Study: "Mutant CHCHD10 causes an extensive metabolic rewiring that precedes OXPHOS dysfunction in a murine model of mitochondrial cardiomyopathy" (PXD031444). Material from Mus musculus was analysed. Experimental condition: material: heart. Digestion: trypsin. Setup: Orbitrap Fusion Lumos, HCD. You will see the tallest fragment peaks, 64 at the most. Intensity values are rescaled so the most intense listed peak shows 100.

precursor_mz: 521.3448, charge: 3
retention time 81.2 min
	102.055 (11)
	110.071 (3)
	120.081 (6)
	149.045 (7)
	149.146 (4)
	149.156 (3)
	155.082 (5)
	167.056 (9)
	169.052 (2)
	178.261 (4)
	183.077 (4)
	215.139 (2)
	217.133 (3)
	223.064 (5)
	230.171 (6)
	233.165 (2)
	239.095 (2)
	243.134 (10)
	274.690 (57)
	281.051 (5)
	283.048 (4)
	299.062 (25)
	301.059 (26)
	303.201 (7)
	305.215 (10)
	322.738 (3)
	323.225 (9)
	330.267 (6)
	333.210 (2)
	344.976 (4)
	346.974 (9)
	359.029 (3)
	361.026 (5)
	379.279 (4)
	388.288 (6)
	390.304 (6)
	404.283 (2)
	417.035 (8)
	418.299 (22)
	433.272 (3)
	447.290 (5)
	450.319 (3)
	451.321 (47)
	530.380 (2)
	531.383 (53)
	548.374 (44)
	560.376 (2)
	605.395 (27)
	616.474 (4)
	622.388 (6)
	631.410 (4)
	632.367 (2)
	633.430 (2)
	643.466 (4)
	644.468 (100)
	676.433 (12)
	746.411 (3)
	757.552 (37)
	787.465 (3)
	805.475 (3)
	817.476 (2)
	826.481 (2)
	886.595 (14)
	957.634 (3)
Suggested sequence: [TMTpro]-ILLLEAGPK[TMTpro]
Confidence: high
Other candidates: none close
Formula: C61[13C]14H130N12[15N]4O18
Theoretical neutral mass: 1561.0100 Da
Cleavages seen: 8 of 8
Protein match: Ubiquinone biosynthesis monooxygenase COQ6, mitochondrial (Coq6, Q8R1S0)
Location: 73-81
Order not shown by the fragments: none
Fragment ions: 451.321 y1 +K[TMTpro]; 548.374 y2 +P; 274.690 y2(2+); 605.395 y3 +G; 303.201 y3(2+); 676.433 y4 +A; 805.475 y5 +E; 418.299 b1 +[TMTpro]-I; 531.383 b2 +L; 644.468 b3 +L; 757.552 b4 +L; 886.595 b5 +E; 957.634 b6 +A; 787.465 y5-H2O; 390.304 a1; 616.474 a3; 155.082 int(GP); 215.139 int(LE-CO); 243.134 int(LE); 102.055 imm E; 305.215 intact tag